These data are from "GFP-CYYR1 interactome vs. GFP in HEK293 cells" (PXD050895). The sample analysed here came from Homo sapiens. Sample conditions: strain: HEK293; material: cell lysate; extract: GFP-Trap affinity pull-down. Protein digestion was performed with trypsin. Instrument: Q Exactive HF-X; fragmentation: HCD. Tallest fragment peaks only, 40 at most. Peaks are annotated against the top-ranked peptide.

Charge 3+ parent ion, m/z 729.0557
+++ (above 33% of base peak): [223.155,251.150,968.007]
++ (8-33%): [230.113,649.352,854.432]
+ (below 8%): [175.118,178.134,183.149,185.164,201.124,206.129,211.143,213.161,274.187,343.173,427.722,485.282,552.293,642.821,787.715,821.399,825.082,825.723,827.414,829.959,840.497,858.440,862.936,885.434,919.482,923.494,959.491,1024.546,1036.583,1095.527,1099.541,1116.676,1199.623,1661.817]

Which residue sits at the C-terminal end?
It is arginine (R).

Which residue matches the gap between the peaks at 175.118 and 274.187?
For a gap of 99.069, the match is valine (V), with residue mass 99.068.

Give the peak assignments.
* 175.118 = y1+ +R
* 274.187 = y2+ +V
* 840.497 = y7+
* 649.352 = y10++ +WRD
* 827.414 = y14++
* 862.936 = y15++ +A
* 919.482 = y16++ +L
* 968.007 = y17++ +P
* 1024.546 = y18++ +I
* 251.150 = b2+ +HI
* 854.432 = y15-NH3++
* 959.491 = y17-NH3++
* 223.155 = a2+
* 183.149 = int IP-CO
* 211.143 = int IP

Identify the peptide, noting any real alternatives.
HIPLAPGSDWRDLPNIEVR (99%)

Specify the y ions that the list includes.
y1, y2, y7, y10, y14, y15, y16, y17 and y18.